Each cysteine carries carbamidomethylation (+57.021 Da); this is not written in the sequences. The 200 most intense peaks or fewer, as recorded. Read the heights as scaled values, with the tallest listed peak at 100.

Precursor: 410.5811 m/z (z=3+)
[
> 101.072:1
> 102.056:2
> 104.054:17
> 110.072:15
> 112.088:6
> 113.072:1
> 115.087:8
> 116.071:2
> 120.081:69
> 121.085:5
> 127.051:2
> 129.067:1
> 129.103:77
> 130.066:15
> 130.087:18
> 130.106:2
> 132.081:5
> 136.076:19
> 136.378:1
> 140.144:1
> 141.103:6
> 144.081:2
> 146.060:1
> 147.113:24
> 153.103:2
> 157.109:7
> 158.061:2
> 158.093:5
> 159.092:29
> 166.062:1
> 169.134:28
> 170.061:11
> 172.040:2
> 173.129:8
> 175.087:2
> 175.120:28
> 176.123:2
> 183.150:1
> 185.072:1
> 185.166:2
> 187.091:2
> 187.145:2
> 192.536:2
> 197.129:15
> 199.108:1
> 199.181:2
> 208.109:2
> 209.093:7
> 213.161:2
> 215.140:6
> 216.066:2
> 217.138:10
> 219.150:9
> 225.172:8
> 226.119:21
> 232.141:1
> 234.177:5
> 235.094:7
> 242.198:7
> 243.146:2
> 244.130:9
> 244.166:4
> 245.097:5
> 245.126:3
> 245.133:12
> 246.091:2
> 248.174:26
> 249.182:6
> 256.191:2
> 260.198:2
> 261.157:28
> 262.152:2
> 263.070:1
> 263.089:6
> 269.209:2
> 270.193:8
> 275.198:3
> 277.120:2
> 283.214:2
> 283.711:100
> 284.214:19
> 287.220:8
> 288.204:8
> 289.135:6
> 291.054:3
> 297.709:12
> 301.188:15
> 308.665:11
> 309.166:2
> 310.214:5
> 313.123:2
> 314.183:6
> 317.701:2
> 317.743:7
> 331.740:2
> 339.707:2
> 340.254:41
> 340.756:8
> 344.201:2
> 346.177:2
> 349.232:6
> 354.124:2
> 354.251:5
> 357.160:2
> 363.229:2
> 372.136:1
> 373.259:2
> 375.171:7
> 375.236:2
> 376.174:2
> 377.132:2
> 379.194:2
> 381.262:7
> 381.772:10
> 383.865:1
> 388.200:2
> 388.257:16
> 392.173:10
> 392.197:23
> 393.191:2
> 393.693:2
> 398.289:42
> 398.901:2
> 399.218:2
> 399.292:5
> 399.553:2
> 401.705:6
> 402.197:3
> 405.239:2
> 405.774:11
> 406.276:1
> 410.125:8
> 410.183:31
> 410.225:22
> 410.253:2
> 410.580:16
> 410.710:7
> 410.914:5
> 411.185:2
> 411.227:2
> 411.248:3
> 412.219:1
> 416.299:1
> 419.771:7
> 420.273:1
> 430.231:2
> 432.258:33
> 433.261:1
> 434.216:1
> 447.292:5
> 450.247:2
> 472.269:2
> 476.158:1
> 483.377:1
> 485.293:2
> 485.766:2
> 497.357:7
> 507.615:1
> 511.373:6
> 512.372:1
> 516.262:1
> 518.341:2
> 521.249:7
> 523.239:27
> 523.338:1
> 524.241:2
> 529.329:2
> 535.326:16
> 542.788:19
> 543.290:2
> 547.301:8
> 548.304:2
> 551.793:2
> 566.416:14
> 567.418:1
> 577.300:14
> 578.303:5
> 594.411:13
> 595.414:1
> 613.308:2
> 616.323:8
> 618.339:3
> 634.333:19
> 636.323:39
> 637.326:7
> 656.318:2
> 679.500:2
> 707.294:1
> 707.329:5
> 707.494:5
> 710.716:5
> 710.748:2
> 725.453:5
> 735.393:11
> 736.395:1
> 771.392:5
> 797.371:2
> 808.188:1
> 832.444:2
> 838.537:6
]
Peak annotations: 104.05 (M immonium) | 112.09 (R-17 immonium) | 129.10 (y1-18) | 130.09 (y1-17) | 130.11 (y1-18 M+1) | 147.11 (y1) | 242.20 (a2) | 243.15 (y2-18) | 244.13 (y2-17) | 248.17 (b4(2+)) | 261.16 (y2) | 270.19 (b2) | 297.71 (b5(2+)) | 310.21 (internal PVL) | 344.20 (internal VLM) | 354.25 (b6(2+)) | 375.17 (y3-17) | 376.17 (internal LMM) | 377.13 (internal MMN) | 381.26 (b3-17) | 392.20 (y3) | 398.29 (b3) | 399.29 (b3 M+1) | 410.58 (parent(3+)) | 410.91 (parent(3+) M+1) | 411.25 (parent(3+) M+2) | 419.77 (b7(2+)) | 420.27 (b7(2+) M+1) | 485.29 (b8(2+)) | 523.24 (y4) | 524.24 (y4 M+1) | 566.42 (a5) | 567.42 (a5 M+1) | 594.41 (b5) | 595.41 (b5 M+1) | 636.32 (y5) | 637.33 (y5 M+1) | 679.50 (a6) | 707.49 (b6) | 735.39 (y6) | 736.40 (y6 M+1) | 832.44 (y7) | 838.54 (b7)
Possible identities:
* RIKPVLMMNK (prob. 99%)
Elemental formula: C54H100N16O12S2 | Intensity explained: 32% | Taxon: Homo sapiens

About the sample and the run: Derived from Homo sapiens. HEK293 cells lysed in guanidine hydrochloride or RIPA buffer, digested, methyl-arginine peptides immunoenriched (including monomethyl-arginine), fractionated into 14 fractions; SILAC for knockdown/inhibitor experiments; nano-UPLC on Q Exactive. Sample conditions: strain: HEK293; material: cells; fraction: 13. How were the ions fragmented? By HCD.